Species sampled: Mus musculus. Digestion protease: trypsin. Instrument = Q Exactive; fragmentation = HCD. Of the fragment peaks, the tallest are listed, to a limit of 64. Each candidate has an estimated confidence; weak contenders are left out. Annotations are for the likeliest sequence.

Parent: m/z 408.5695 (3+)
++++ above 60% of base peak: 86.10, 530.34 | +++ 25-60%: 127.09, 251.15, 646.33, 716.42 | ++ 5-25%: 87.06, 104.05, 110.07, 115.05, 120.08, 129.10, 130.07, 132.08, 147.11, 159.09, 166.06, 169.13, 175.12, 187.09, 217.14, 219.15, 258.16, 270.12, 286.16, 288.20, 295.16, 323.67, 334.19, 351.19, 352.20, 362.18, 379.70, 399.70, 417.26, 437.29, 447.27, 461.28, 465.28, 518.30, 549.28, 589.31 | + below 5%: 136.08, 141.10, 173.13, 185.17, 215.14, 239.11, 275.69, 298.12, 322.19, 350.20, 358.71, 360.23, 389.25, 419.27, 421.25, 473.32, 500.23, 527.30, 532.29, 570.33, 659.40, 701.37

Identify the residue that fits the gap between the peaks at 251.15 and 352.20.
They sit 101.05 apart, and that matches threonine (T) (residue mass 101.05).

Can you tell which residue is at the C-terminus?
Residue: lysine (K).

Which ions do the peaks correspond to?
86.10 -> imm(L/I); 646.33 -> y4; 251.15 -> b2; 323.67 -> y4 2+; 352.20 -> b3; 465.28 -> b4; 447.27 -> b4-H2O; 110.07 -> imm(H); 129.10 -> y1-H2O; 334.19 -> b3-H2O; 549.28 -> y3; 147.11 -> y1; 437.29 -> a4; 389.25 -> y2; 500.23 -> int(PC(cam)K(gg))

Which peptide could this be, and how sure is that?
LHTLIPC(cam)K(gg)K (very strong, 98%)

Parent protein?
Mitofusin-1 (Mfn1, Q811U4), residues 492 to 500.

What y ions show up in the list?
y1, y2, y3 and y4.

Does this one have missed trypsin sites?
None were missed.